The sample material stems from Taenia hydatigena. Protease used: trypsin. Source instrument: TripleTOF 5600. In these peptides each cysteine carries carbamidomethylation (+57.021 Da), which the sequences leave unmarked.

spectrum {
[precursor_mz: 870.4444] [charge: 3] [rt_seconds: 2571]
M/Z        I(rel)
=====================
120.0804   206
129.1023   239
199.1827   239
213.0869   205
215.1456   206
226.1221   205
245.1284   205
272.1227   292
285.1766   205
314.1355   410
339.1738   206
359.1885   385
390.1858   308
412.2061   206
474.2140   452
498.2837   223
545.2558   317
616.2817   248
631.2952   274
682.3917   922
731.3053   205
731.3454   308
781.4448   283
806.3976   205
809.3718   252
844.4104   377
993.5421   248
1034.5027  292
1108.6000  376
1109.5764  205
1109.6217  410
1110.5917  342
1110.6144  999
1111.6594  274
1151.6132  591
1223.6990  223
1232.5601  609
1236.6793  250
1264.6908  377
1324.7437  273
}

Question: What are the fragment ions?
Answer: 359.19 is y3 +PDK; 474.21 is y4 +D; 545.26 is y5 +A; 731.35 is y6 +W; 844.41 is y7 +L; 1232.56 is y10 +CDI; 682.39 is b6; 781.44 is b7 +V; 993.54 is b9 +PD; 1151.61 is b11 +TG; 1264.69 is b12 +L; 129.10 is y1-H2O; 314.14 is internal-PTD

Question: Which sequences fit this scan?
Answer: VLRPTDVPDTGLLCDILWADPDK, 99%

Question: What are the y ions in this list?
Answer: y3, y4, y5, y6, y7 and y10.

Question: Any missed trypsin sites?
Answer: There are none.